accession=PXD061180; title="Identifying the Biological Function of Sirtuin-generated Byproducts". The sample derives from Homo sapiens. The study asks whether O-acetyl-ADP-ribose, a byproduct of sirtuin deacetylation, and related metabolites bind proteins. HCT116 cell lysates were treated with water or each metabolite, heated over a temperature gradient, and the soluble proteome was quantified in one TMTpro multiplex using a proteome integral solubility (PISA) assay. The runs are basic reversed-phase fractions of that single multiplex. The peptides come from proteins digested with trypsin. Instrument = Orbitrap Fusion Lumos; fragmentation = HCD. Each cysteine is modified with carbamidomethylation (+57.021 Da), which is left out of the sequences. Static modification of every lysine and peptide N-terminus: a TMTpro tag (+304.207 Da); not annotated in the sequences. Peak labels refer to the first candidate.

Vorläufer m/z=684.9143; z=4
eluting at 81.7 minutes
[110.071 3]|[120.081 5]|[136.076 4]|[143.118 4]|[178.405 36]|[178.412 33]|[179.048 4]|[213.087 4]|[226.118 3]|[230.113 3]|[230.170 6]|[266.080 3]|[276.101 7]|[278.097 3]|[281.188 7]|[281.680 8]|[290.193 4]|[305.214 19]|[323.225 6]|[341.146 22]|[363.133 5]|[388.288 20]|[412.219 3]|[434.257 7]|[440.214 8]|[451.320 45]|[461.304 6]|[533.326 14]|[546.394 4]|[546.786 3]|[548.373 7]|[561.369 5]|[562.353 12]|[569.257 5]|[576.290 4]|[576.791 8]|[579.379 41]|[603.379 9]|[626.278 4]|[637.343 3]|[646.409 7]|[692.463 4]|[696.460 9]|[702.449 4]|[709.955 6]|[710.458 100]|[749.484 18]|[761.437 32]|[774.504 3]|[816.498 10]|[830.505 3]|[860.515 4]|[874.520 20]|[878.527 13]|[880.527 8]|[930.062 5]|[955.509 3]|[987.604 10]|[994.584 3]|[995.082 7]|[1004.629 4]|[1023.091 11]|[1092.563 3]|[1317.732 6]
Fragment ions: 213.087 int PD, 281.680 y2-17^2, 290.193 y2^2, 305.214 intact tag, 341.146 int PDQ, 434.257 b1, 440.214 int PDQV, 451.320 y1, 533.326 b2, 546.394 int LK, 561.369 y2-18, 562.353 y2-17, 569.257 int PDQVE, 579.379 y2, 626.278 int PDQVEG, 646.409 b3, 692.463 y3, 710.458 b7^2, 749.484 y4, 761.437 b4, 774.504 int DLLK, 816.498 b9^2, 860.515 y5-18, 874.520 b5, 878.527 y5, 880.527 b10^2, 930.062 b11^2, 987.604 b6, 994.584 b12^2, 995.082 b12^2 M+1, 1023.091 b13^2, 1317.732 y9
What it could be:
1. EVIDLLKPDQVEGIQK 99%
Precursor mass error: +1.0 ppm
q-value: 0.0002
Source protein: Kinectin (KTN1, Q86UP2)
Location: 250-265
Neutral mass: 2735.628 Da